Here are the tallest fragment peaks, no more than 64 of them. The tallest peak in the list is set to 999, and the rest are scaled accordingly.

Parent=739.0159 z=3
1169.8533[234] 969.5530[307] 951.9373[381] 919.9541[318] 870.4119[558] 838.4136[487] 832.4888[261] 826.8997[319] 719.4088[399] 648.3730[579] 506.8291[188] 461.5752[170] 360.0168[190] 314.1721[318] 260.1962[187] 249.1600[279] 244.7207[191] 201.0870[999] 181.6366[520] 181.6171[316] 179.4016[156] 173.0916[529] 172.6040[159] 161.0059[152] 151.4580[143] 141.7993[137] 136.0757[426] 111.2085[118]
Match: AEIYSDYM(ox)QEHLAPSGFLK - probable
Share of listed intensity explained: 44%
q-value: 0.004
Order taken from the database: A1-E2, Y4-E10, P14-F17, L18-K19
Peak identities:
1169.8533[234] [n/a] 969.5530[307] [y9] 951.9373[381] [n/a] 919.9541[318] [n/a] 870.4119[558] [n/a] 838.4136[487] [n/a] 832.4888[261] [y8] 826.8997[319] [n/a] 719.4088[399] [y7] 648.3730[579] [y6] 506.8291[188] [n/a] 461.5752[170] [n/a] 360.0168[190] [n/a] 314.1721[318] [b3] 260.1962[187] [y2] 249.1600[279] [n/a] 244.7207[191] [n/a] 201.0870[999] [b2] 181.6366[520] [n/a] 181.6171[316] [n/a] 179.4016[156] [n/a] 173.0916[529] [a2] 172.6040[159] [n/a] 161.0059[152] [n/a] 151.4580[143] [n/a] 141.7993[137] [n/a] 136.0757[426] [imm Y] 111.2085[118] [n/a]

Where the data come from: Source species: Arabidopsis thaliana. The proteins were cleaved with trypsin. The spectra come from Orbitrap Fusion, and fragmentation was by HCD.